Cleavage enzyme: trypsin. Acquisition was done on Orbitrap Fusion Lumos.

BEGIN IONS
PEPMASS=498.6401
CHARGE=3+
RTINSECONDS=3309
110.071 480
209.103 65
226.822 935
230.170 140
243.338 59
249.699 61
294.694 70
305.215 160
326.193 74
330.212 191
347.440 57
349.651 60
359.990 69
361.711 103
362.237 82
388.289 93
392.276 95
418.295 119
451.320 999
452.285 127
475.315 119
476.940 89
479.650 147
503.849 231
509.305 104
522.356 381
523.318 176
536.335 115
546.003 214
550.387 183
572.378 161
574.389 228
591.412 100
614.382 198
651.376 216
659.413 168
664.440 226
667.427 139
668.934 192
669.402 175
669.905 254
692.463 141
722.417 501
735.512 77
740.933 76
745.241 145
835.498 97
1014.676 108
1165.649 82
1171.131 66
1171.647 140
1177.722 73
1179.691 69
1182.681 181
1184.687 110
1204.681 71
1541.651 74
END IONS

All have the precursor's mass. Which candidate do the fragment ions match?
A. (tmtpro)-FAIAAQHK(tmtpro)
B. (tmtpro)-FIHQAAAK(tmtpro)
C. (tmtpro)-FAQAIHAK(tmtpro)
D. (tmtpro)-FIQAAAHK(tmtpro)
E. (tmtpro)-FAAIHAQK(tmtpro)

Answer: C

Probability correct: 0.99
Fragment annotation: [(451.320, "y1"), (522.356, "y2"), (659.413, "y3"), (330.212, "y3++"), (452.285, "b1"), (523.318, "b2"), (651.376, "b3"), (722.417, "b4"), (835.498, "b5"), (110.071, "imm H"), (305.215, "cleaved tag")]